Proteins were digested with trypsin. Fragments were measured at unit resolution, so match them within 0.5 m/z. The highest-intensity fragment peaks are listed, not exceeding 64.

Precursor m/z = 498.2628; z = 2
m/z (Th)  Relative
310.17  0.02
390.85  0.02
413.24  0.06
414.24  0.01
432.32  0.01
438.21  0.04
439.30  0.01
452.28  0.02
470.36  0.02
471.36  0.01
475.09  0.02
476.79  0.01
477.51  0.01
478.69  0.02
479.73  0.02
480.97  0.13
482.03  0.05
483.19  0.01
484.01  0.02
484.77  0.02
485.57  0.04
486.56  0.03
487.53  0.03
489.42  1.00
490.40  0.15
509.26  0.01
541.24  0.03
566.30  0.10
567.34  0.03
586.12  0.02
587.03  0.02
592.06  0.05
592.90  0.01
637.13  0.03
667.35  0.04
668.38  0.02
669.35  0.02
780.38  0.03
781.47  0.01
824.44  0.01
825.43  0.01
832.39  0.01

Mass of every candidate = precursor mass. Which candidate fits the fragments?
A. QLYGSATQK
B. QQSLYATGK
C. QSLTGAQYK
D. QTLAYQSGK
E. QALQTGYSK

Choose C, QSLTGAQYK.

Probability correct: 99%
Identified fragments: 310.17 y2, 413.24 b4-NH3, 414.24 b4-NH3 isotope, 438.21 y3, 439.30 y3 isotope, 489.42 precursor-H2O++, 541.24 b6-NH3, 566.30 y5, 567.34 y5 isotope, 667.35 y6, 669.35 b7-NH3, 780.38 y7, 781.47 y7 isotope